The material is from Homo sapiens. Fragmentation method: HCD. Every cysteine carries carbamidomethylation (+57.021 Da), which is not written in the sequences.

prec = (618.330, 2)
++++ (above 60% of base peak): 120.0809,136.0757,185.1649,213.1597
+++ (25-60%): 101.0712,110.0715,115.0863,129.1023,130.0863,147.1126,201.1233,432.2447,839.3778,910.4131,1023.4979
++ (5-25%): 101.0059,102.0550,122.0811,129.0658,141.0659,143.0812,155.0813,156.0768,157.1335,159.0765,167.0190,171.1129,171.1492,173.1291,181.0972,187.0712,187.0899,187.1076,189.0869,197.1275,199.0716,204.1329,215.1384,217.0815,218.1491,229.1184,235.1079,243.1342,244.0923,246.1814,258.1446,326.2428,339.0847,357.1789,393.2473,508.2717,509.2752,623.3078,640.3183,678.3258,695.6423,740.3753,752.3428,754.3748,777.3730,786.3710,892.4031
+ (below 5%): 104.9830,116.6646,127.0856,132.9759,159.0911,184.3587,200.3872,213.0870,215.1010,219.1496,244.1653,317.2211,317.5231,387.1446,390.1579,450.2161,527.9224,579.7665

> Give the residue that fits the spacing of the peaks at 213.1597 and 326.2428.
gap=113.0831; residue=leucine or isoleucine (L/I); residue mass=113.0841

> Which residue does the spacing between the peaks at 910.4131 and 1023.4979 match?
The match is leucine or isoleucine (L/I): gap 113.0848, residue mass 113.0841.

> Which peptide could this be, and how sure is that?
VLLASEDDFVK
Reliability: near certain, 99%

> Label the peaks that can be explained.
147.1126: y1, 246.1814: y2, 393.2473: y3, 508.2717: y4, 623.3078: y5, 752.3428: y6, 839.3778: y7, 910.4131: y8, 1023.4979: y9, 213.1597: b2, 326.2428: b3, 129.1023: y1-H2O, 130.0863: y1-NH3, 892.4031: y8-H2O, 185.1649: a2, 141.0659: int. AS-H2O, 159.0765: int. AS, 189.0869: int. SE-CO, 199.0716: int. SE-H2O, 217.0815: int. SE, 102.0550: immonium E, 120.0809: immonium F

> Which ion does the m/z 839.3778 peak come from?
The signal at m/z 839.3778 is annotated y7: the last 7 residues (SEDDFVK), charge 1+.

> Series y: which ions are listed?
y1, y2, y3, y4, y5, y6, y7, y8 and y9.